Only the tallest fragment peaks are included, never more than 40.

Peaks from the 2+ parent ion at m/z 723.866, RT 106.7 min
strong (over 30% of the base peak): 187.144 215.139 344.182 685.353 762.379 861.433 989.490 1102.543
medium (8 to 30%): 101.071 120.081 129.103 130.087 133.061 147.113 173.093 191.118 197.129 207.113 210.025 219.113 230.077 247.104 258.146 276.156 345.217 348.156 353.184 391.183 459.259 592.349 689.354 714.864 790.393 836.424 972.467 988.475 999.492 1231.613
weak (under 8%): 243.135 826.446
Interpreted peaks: y1 (147.113) | y2 (276.156) | y3 (391.183) | y6 (689.354) | y7 (790.393) | y8 (861.433) | y9 (989.490) | y11 (1231.613) | b2 (215.139) | b3 (344.182) | y1-H2O (129.103) | y1-NH3 (130.087) | y2-H2O (258.146) | y9-NH3 (972.467) | b2-H2O (197.129) | a2 (187.144) | p-NH3(2+) (714.864) | int(AT) (173.093) | int(IE) (243.135) | imm Q (101.071)
Likeliest peptide: TIEIQATNALDEK via the M+1 peak (prob. 0.90)
Modifications: none; Elemental formula: C61H104N16O24; Monoisotopic mass: 1444.7409 Da; Share of listed intensity explained: 53%; Backbone bonds with an ion: 9 of 12; From protein: Leucine zipper transcription factor-like protein 1 (LZTFL1, Q9NQ48); Residues: 170-182; Species: Homo sapiens; Precursor neutral mass: 1445.717 Da (M+1 peak)

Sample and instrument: The sample analysed here came from Homo sapiens. Digest: trypsin. Fragmentation: HCD.